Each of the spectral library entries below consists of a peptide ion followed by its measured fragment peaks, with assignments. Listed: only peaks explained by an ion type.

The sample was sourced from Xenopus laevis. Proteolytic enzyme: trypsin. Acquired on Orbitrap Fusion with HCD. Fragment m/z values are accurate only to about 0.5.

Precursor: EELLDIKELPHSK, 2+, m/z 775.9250
129.1 51 y1-H2O
147.1 19 y1
231.1 19 a2
234.1 30 y2
241.0 18 b2-H2O
259.1 67 b2
372.1 57 b3
467.2 20 b4-H2O
468.1 100 y4
469.1 34 y4 M+1
581.4 25 y5
582.2 30 b5-H2O
590.5 23 y10++
600.2 22 b5
647.1 38 y11++
710.3 51 y6
767.1 84 precursor-H2O++
838.5 44 y7
839.5 21 y7 M+1
951.4 37 y8
952.6 28 y8 M+1
1066.5 70 y9
1067.5 37 y9 M+1
1083.4 18 b9
1180.6 23 b10
ID confidence: confident

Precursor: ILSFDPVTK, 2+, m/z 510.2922
129.1 24 y1-H2O
147.1 15 y1
199.2 100 a2
227.1 33 b2
248.1 22 y2
444.2 72 y4
501.4 10 precursor-H2O++
559.2 12 y5
689.4 6 y6-NH3
706.3 9 y6
793.3 89 y7
888.4 7 y8-H2O
906.4 26 y8
ID confidence: confident